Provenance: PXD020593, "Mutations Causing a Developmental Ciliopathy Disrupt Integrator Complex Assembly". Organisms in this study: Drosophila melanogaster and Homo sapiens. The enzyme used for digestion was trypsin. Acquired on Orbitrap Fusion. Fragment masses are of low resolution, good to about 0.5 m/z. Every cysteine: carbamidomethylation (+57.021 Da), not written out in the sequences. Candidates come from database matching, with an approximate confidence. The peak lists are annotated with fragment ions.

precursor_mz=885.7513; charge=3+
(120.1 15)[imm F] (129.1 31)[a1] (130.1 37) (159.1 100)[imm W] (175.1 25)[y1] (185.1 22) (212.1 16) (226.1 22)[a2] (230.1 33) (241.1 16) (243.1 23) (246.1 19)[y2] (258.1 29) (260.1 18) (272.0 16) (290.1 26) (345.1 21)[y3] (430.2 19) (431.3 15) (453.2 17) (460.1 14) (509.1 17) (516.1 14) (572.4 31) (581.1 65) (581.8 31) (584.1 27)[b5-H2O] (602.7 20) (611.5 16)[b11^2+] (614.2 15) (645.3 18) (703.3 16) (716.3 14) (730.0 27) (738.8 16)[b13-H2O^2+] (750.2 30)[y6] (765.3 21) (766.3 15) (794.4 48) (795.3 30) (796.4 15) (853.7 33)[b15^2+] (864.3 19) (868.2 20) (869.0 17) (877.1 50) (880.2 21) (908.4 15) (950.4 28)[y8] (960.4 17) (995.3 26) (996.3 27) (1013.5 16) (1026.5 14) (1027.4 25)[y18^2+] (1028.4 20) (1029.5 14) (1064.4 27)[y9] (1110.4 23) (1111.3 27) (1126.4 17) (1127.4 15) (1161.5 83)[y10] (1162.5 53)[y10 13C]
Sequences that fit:
* RPNSFQMASSDSWPNSLNQYVAR, near certain
Modified residues: none
Calculated mass: 2654.2296 Da
Mass error: +0.9 ppm
Matched intensity: 35%
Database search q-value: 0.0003
Neutral mass: 2654.232 Da
Residues the ladder does not order: R1-F5, Q6-D11, S12-W13, S16-L17, N18-Y20